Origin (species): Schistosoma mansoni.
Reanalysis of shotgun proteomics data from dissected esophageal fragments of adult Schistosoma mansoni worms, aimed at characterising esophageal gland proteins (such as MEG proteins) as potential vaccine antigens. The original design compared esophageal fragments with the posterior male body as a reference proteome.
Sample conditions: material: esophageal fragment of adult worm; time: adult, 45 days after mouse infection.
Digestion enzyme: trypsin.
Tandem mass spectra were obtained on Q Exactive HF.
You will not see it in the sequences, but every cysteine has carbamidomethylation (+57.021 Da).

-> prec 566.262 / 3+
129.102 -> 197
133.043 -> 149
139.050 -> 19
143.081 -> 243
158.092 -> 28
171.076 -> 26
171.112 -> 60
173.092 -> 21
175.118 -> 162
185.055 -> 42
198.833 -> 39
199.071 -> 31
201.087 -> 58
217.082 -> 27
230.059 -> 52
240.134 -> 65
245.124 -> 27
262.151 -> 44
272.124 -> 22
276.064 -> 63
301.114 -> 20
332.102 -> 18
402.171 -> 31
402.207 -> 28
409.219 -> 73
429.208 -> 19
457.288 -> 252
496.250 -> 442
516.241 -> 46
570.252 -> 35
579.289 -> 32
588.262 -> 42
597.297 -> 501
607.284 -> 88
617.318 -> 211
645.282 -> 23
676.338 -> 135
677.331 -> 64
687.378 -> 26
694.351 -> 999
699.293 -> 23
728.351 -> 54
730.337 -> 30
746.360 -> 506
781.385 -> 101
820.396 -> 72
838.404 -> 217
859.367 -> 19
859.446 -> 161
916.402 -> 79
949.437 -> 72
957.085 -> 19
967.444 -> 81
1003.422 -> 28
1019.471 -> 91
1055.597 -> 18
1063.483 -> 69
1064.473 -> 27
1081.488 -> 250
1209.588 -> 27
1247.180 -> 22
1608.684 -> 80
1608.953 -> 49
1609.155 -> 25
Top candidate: AAESEKNEGSPTSFSR (0.99)
Mods: none
Chemical formula: C69H109N21O29
Monoisotopic mass: 1695.7700 Da
Intensity explained: 60%
Cleavages seen: 13 of 15
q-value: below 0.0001
Species: Schistosoma mansoni
Neutral mass: 1695.764 Da
Residues the ladder does not order: S4-E5
Identified fragments: y6 694.351 | y5 597.297 | y4 496.250 | y10 1081.488 | b2 143.081 | y8 838.404 | y1 175.118 | y6-H2O 676.338 | y7 781.385 | y9 967.444 | b9 916.402 | y3 409.219 | y9-H2O 949.437 | y8-H2O 820.396 | y10-H2O 1063.483 | y6-NH3 677.331 | AE internal 201.087 | y2 262.151 | y5-H2O 579.289 | ES-H2O internal 199.071 | b7 730.337 | y1-NH3 158.092 | b10 1003.422 | y2-NH3 245.124 | y11 1209.588 | ES internal 217.082 | b3 272.124 | AE-CO internal 173.092 | NEG internal 301.114 | KNEG internal 429.208
Looks chimeric with: CDTEGNCIECPGKR [z=3] - b2 276.064 | y4 457.288 | y5 617.318 | y6 746.360 | y7 859.446 | y8 1019.471